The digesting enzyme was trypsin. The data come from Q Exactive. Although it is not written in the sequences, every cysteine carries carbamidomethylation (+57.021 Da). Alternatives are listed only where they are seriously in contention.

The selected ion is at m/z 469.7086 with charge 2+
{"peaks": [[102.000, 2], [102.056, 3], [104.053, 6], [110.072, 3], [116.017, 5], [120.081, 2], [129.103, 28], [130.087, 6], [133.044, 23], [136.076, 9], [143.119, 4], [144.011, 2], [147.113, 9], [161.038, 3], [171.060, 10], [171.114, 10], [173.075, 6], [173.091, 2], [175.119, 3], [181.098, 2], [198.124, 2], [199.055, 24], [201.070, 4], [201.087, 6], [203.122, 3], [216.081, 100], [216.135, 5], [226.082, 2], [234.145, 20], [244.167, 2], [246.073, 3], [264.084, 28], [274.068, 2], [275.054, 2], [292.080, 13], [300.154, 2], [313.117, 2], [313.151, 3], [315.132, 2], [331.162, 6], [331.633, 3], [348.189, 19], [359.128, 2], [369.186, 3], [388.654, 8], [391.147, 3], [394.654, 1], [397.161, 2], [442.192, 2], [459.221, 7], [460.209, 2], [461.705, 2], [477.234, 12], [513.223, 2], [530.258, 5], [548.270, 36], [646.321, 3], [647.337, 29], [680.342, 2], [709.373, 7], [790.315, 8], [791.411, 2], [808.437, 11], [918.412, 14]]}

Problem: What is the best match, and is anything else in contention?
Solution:
- CMVAENSK (confidence 99%)

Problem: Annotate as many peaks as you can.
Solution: 548.27: y5; 647.34: y6; 129.10: y1-18; 264.08: a2; 133.04: a1; 234.15: y2; 348.19: y3; 292.08: b2; 477.23: y4; 171.11: VA internal; 147.11: y1; 459.22: y4-18; 331.16: y3-17; 104.05: Imm-M; 201.09: AE internal; 130.09: y1-17; 216.14: y2-18; 530.26: y5-18; 143.12: VA-28 internal; 102.06: Imm-E; 391.15: b3; 315.13: AEN internal; 460.21: y4-17; 274.07: b2-18; 173.09: AE-28 internal; 300.15: VAE internal

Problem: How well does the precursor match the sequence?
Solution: Error +3.1 ppm vs. calculated m/z 469.7071.

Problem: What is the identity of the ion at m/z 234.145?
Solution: The ion y2 accounts for m/z 234.145: the last 2 residues (SK), charge 1+.

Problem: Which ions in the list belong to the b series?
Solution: b2 and b3.

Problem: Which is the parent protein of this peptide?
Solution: CTP synthase (pyrG, A0AA87NRH1, Treponema medium), residues 439 to 446.